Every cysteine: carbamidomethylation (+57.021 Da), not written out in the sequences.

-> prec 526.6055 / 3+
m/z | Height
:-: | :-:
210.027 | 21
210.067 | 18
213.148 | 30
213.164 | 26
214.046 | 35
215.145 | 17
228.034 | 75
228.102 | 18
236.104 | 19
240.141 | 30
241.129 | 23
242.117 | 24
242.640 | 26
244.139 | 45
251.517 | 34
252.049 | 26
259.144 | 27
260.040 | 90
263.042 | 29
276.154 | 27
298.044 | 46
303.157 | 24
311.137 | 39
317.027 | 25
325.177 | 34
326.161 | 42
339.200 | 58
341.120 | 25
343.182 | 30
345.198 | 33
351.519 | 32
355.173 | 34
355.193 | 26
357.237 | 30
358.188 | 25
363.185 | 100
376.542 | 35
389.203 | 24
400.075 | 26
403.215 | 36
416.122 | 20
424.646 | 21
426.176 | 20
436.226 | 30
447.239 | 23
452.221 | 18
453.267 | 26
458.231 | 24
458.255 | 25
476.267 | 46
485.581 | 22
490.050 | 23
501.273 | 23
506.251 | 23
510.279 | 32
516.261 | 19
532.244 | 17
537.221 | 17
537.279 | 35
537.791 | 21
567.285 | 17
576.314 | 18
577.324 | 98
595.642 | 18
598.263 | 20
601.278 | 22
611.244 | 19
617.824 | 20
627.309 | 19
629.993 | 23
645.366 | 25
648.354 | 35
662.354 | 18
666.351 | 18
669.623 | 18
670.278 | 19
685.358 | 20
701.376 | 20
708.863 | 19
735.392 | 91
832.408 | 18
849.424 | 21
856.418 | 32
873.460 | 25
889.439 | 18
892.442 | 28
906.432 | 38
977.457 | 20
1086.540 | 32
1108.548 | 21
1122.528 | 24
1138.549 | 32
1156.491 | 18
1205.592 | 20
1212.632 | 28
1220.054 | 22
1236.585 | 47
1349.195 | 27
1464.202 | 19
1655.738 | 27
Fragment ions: 276.15: y2 | 363.19: y3 | 476.27: y4 | 577.32: y5 | 648.35: y6 | 735.39: y7 | 849.42: y8 | 1122.53: y11 | 458.26: y4-H2O | 832.41: y8-NH3 | 889.44: y9-NH3 | 339.20: b4-H2O
ID: VLGSVESGNSATISEK 99%
PTMs: none | Chemical formula: C65H112N18O27 | Error: +0.2 ppm | Backbone bonds with an ion: 8 of 15 | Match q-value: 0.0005 | Species: Saccharomyces cerevisiae | Observed mass: 1576.795 Da | Residues the ladder does not order: V1-V5, E6-G8, E15-K16

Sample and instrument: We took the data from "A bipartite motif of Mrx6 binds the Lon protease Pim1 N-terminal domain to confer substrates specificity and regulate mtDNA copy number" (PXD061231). Material from Saccharomyces cerevisiae was analysed. Experimental condition: material: mitochondria. The peptides result from digestion with trypsin. Note that the instrument was impact II. The software merged each recognised isotope cluster into one peak at charge 1.